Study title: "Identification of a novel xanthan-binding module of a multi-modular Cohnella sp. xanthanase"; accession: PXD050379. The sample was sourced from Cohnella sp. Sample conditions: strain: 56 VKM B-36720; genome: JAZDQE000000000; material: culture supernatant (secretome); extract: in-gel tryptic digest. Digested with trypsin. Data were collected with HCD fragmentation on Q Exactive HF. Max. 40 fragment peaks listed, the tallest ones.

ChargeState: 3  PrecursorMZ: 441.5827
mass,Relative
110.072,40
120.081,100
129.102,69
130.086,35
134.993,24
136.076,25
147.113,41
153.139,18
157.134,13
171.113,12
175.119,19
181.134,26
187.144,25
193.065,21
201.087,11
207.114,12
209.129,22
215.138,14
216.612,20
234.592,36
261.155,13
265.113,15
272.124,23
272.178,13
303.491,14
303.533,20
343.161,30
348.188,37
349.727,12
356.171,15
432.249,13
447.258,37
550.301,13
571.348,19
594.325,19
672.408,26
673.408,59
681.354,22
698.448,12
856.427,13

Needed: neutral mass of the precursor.
With 1.00728 as the proton mass, (m/z − 1.00728) × 3 = 1321.726 Da.

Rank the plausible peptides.
TLKEVASFVSNK
Reliability: 0.99
Competing matches: n/a

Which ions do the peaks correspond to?
* 120.08 = immonium F
* 129.10 = y1-H2O
* 147.11 = y1
* 447.26 = y4
* 348.19 = y3
* 130.09 = y1-NH3
* 187.14 = a2
* 681.35 = y6
* 594.33 = y5
* 571.35 = b5
* 215.14 = b2
* 261.16 = y2

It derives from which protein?
Lrp/AsnC family transcriptional regulator (KB449_06660, A0ABT6TFM0, Cohnella hashimotonis), residues 113 to 124.

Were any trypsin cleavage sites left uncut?
The count is 1, after K3.

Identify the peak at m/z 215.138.
At m/z 215.138: b2, corresponding to the first 2 residues (TL), charge 1+.

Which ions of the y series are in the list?
y1, y2, y3, y4, y5 and y6.